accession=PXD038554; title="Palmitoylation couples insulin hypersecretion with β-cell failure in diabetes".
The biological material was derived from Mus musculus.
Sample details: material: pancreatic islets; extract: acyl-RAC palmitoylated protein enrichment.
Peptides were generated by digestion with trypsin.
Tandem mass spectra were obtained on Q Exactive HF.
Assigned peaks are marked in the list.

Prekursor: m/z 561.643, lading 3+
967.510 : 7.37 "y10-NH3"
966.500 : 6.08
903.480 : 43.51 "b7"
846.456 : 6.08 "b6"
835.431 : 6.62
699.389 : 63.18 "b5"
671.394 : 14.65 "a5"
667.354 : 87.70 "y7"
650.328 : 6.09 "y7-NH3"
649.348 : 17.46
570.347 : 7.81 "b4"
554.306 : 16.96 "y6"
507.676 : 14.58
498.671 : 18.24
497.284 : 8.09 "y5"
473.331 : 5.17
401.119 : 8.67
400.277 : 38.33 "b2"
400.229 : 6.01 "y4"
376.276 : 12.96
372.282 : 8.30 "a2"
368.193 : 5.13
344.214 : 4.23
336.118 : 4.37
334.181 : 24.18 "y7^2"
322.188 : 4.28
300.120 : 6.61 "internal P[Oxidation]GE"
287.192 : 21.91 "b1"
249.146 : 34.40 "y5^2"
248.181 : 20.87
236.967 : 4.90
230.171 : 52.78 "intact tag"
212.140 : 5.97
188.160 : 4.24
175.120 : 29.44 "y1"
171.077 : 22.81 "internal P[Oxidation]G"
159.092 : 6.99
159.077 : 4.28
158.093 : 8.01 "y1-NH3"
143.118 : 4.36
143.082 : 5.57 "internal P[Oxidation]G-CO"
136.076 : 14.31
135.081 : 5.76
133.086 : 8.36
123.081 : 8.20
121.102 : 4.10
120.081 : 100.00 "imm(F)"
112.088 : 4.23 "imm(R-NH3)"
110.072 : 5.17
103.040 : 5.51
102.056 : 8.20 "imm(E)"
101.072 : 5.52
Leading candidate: [TMT6plex]-GLP[Oxidation]GEFGLP[Oxidation]GPAGPR (prob. 75%)
Precursor neutral mass: 1681.907 Da